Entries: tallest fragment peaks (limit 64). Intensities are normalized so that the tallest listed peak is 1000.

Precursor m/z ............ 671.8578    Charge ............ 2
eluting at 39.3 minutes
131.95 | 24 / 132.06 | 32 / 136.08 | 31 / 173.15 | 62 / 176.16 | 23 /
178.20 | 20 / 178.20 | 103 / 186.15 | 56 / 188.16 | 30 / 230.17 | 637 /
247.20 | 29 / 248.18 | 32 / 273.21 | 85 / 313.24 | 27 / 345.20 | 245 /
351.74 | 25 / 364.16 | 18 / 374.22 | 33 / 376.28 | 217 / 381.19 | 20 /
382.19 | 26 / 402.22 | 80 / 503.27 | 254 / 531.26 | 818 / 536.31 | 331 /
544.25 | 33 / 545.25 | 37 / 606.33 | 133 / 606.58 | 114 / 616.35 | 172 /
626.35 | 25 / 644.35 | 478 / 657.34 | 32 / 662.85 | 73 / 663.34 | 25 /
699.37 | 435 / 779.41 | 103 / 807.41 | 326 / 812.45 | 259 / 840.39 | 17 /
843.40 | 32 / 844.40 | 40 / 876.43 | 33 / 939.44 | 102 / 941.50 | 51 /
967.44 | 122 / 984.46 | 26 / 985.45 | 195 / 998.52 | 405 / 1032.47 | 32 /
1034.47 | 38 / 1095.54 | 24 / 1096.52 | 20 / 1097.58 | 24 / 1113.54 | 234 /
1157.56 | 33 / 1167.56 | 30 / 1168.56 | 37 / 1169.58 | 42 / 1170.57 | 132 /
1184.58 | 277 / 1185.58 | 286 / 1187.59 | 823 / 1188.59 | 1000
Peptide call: [+229.1629]-DGEIYC[+57.0215]K[+229.1629]
Posterior probability: 0.50
Lower-ranked matches: [+229.1629]-DGELYC[+57.0215]K[+229.1629] (0.50)
These differ only by I and L, which have the same mass.
Observed mass: 1341.701 Da
Peak assignments for the leading candidate:
mz,ion
136.08,Imm-Y
230.17,whole tag
345.20,b1
374.22,a2
376.28,y1
402.22,b2
503.27,a3
531.26,b3
536.31,y2
616.35,a4
644.35,b4
662.85,parent-18^2+
663.34,parent-17^2+
699.37,y3
779.41,a5
807.41,b5
812.45,y4
939.44,a6
941.50,y5
967.44,b6
998.52,y6

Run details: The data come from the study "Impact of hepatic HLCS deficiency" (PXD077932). The sample originates from Mus musculus. The sample: run type: fraction series; material: liver; genotype: Hlcs floxed; time: 24 h fasted; tmt mix: eGFP-injected control and iCre-injected Hlcs liver knockout; fraction: 16. The peptides result from digestion with trypsin. Peptides were fragmented with HCD and the spectra were recorded on Orbitrap Fusion Lumos.